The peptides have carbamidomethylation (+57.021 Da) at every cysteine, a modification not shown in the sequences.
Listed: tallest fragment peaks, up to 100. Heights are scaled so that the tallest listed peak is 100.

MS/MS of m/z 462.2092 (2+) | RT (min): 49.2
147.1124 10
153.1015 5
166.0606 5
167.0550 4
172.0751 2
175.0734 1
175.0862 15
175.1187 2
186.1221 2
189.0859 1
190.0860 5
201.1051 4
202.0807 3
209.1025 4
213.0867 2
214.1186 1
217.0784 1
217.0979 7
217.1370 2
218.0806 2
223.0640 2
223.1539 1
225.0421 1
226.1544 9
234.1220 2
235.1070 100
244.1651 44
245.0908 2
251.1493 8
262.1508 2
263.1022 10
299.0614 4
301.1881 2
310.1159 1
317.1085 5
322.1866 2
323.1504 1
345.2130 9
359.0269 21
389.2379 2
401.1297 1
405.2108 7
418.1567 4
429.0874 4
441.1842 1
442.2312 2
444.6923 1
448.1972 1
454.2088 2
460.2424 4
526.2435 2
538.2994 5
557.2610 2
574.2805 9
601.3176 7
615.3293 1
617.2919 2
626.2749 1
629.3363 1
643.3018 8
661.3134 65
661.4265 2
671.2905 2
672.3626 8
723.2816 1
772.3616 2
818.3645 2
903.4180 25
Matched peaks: 147.1124: y1 +K, 244.1651: y2 +P, 345.2130: y3 +T, 460.2424: y4 +D, 574.2805: y5 +N, 661.3134: y6 +S, 263.1022: b2 +DF, 226.1544: y2-H2O, 442.2312: y4-H2O, 557.2610: y5-NH3, 643.3018: y6-H2O, 245.0908: b2-H2O, 235.1070: a2, 202.0807: SN internal, 317.1085: SND internal, 418.1567: SNDT internal
Potential peptides:
1. DFSNDTPK: 0.99
Formula: C39H58N10O16
Calculated mass: 922.4032 Da
Precursor mass error: +0.7 ppm
Intensity explained: 60%
Backbone bonds with an ion: 6 of 7
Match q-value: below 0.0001
Observed mass: 922.404 Da
Residues the ladder does not order: D1-F2

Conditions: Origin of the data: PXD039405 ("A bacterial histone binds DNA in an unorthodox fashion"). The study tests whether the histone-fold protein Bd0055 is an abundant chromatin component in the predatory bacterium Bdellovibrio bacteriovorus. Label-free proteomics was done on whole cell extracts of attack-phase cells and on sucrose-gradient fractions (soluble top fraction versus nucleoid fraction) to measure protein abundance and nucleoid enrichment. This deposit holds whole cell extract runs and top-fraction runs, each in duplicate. Recorded for this sample: organism: Bdellovibrio bacteriovorus; material: cells; extract: whole cell extract; method: Q Exactive, HCD, 120 min gradient. The digesting enzyme was trypsin. Peptides were fragmented with HCD.